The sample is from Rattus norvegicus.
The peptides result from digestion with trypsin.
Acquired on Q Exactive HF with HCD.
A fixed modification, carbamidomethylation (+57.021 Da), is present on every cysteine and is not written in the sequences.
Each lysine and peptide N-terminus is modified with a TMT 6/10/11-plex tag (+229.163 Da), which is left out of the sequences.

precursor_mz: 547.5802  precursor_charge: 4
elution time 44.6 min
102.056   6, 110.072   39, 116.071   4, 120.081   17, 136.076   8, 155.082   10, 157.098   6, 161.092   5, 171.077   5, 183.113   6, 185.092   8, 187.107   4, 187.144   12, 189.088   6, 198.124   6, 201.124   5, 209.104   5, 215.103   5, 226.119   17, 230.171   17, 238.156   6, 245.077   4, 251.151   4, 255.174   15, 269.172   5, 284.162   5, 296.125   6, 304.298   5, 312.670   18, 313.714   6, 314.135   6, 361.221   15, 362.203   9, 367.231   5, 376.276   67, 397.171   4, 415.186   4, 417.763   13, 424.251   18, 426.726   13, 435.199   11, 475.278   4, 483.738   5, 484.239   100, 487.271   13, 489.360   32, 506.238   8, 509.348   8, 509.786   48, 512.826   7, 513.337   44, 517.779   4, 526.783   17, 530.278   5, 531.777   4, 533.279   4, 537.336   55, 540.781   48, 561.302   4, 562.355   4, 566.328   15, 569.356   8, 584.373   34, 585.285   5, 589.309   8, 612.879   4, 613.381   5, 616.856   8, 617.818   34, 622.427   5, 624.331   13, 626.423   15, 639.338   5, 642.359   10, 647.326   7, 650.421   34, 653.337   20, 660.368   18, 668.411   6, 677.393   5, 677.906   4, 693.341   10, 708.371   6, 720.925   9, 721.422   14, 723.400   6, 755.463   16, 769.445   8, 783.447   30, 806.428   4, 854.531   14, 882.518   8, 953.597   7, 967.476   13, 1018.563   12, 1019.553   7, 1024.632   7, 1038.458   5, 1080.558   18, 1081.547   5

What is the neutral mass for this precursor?
2186.292 Da, found by subtracting 1.00728 from the m/z and multiplying the difference by 4.

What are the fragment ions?
102.056 [imm(E)], 110.072 [imm(H)], 230.171 [tag ion], 269.172 [b3 2+], 296.125 [int PSE-H2O], 313.714 [y3 2+], 314.135 [int PSE], 367.231 [b1], 376.276 [y1], 415.186 [int PSET], 417.763 [b6 2+], 424.251 [b2], 489.360 [y2], 509.348 [a3], 512.826 [y7 2+], 537.336 [b3], 562.355 [y8 2+], 585.285 [int PSETVA], 612.879 [y9 2+], 613.381 [y9 2+ M+1], 622.427 [a4], 626.423 [y3], 650.421 [b4], 677.393 [y10 2+], 720.925 [y11 2+], 721.422 [y11 2+ M+1], 755.463 [y4], 769.445 [y12 2+], 854.531 [y5], 882.518 [y14 2+], 953.597 [y6], 1024.632 [y7]

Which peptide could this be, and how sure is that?
HGLLPSETVAVVEHIK
Assignment confidence: confident, 99%

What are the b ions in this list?
b1, b2, b3, b4 and b6.

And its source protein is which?
Pyridoxal phosphate homeostasis protein (Plpbp, A0ABK0LN13), residues 154 to 169.

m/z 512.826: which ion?
m/z: 512.826 | Ion: y7 2+ | Description: the last 7 residues (AVVEHIK), charge 2+

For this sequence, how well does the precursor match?
Theoretical m/z 547.5780; mass error +4.0 ppm.